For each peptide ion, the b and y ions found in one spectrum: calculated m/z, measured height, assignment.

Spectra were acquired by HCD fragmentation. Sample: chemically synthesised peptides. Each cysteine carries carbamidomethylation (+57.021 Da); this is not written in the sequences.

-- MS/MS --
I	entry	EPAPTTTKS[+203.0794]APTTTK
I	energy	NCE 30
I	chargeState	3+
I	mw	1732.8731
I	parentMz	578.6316
147.113 : 290 [y1], 227.103 : 90 [b2], 248.160 : 490 [y2], 274.158 : 110 [y5++], 298.140 : 30 [b3]
349.208 : 270 [y3], 450.256 : 110 [y4], 547.309 : 999 [y5], 569.304 : 180 [y9++], 618.346 : 559 [y6]
670.351 : 60 [y11++], 718.878 : 170 [y12++], 754.396 : 100 [y13++], 908.457 : 20 [y7]

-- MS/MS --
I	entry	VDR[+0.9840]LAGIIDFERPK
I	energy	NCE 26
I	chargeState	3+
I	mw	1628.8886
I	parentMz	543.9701
200.637 : 20 [y3++], 215.103 : 400 [b2], 244.166 : 80 [y2], 338.692 : 130 [y5++], 372.188 : 170 [b3]
396.206 : 100 [y6++], 400.267 : 80 [y3], 420.253 : 10 [b8++], 452.748 : 220 [y7++], 485.272 : 30 [b4]
509.290 : 50 [y8++], 529.309 : 190 [y4], 537.801 : 380 [y9++], 556.309 : 20 [b5], 573.319 : 989 [y10++]
613.330 : 40 [b6], 629.861 : 999 [y11++], 676.378 : 210 [y5], 708.404 : 330 [y12++], 726.414 : 40 [b7]
765.917 : 539 [y13++], 791.405 : 430 [y6], 904.489 : 210 [y7], 1017.573 : 10 [y8], 1074.594 : 60 [y9]
1145.631 : 40 [y10], 1258.715 : 10 [y11]

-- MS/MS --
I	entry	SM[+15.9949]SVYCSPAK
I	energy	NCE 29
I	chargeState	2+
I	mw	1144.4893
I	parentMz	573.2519
147.113 : 180 [y1], 218.150 : 30 [y2], 235.075 : 370 [b2], 315.203 : 180 [y3], 322.107 : 120 [b3]
363.168 : 20 [y6++], 402.235 : 120 [y4], 421.175 : 20 [b4], 529.736 : 40 [y9++], 562.265 : 160 [y5]
725.329 : 549 [y6], 824.397 : 210 [y7], 911.429 : 999 [y8]

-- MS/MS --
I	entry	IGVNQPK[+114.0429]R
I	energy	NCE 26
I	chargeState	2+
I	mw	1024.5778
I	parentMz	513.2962
171.113 : 120 [b2], 175.119 : 70 [y1], 270.181 : 110 [b3], 321.688 : 10 [y4++], 378.709 : 120 [y5++]
384.224 : 100 [b4], 417.257 : 30 [y2], 428.243 : 170 [y6++], 456.754 : 220 [y7++], 512.283 : 130 [b5]
514.310 : 999 [y3], 642.368 : 270 [y4], 756.411 : 639 [y5], 851.473 : 40 [b7], 855.480 : 80 [y6]
912.501 : 330 [y7]

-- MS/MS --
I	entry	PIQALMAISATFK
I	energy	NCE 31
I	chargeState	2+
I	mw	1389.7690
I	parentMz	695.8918
147.113 : 480 [y1], 211.144 : 569 [b2], 294.181 : 270 [y2], 339.203 : 869 [b3], 410.240 : 539 [b4]
466.266 : 80 [y4], 523.324 : 230 [b5], 553.298 : 380 [y5], 666.382 : 250 [y6], 725.401 : 100 [b7]
737.419 : 689 [y7], 868.460 : 759 [y8], 981.544 : 679 [y9], 996.555 : 300 [b10], 1052.581 : 879 [y10]
1180.639 : 999 [y11]

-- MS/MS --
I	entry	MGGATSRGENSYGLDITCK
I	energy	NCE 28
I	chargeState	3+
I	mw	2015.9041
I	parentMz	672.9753
147.113 : 40 [y1], 189.069 : 140 [b2], 246.091 : 120 [b3], 307.143 : 90 [y2], 317.128 : 40 [b4]
408.191 : 130 [y3], 424.190 : 20 [b9++], 481.211 : 30 [b10++], 485.239 : 30 [y8++], 521.275 : 110 [y4]
524.727 : 70 [b11++], 606.259 : 20 [b12++], 634.770 : 20 [b13++], 636.302 : 180 [y5], 661.309 : 40 [b7]
748.825 : 30 [b15++], 749.386 : 70 [y6], 756.859 : 20 [y13++], 800.375 : 100 [y14++], 806.408 : 380 [y7]
847.373 : 40 [b9], 850.899 : 250 [y15++], 886.418 : 80 [y16++], 914.928 : 400 [y17++], 935.907 : 20 [b18++]
943.439 : 999 [y18++], 961.416 : 30 [b10], 969.471 : 80 [y8], 1048.448 : 70 [b11], 1056.503 : 30 [y9]
1268.532 : 20 [b13]

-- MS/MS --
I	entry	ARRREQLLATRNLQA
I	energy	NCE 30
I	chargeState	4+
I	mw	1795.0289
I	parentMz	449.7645
218.114 : 10 [y2], 266.488 : 80 [b6+++], 270.677 : 100 [b4++], 304.182 : 90 [b7+++], 335.199 : 20 [b5++]
341.877 : 200 [b8+++], 365.556 : 110 [b9+++], 399.228 : 30 [b6++], 451.272 : 150 [b11+++], 455.770 : 100 [b7++]
489.287 : 859 [b12+++], 512.312 : 210 [b8++], 526.982 : 999 [b13+++], 547.831 : 40 [b9++], 564.330 : 110 [y10++]
569.668 : 569 [b14+++], 575.671 : 10 [y14+++], 702.389 : 20 [y6], 773.426 : 30 [y7]